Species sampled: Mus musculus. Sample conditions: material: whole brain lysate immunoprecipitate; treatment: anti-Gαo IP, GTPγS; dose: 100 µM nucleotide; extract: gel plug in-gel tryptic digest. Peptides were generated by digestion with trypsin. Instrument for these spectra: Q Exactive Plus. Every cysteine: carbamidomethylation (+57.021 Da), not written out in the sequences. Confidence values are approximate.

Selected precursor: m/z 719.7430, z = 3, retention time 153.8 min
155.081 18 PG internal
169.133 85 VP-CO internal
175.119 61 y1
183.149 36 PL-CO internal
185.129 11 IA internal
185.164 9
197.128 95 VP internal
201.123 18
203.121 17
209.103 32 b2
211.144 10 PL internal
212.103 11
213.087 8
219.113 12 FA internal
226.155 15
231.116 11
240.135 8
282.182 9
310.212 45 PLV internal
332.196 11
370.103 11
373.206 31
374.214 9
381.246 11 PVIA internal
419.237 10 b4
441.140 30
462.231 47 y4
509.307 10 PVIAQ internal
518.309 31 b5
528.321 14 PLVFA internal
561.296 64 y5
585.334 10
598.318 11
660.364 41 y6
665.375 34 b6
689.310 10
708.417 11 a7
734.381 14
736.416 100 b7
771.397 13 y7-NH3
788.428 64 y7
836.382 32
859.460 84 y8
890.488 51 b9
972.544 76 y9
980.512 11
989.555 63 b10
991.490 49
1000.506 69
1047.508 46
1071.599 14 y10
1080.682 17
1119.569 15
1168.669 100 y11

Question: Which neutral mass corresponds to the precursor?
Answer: Neutral mass: 2156.207 Da; formula: (m/z − 1.00728) × 3.

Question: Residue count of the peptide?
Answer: 21 residues.

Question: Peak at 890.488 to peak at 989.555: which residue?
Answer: Delta = 99.067; match: valine (V) (residue mass 99.068).

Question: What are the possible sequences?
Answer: {"AHPLVFAPGVPVIAQVVGTER": "confident"}

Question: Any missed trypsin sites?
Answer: Zero.

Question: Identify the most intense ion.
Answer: m/z 1168.669 is y11: the last 11 residues (PVIAQVVGTER), charge 1+.

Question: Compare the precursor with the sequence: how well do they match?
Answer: Error in ppm: -1.6 (calculated m/z 719.7441).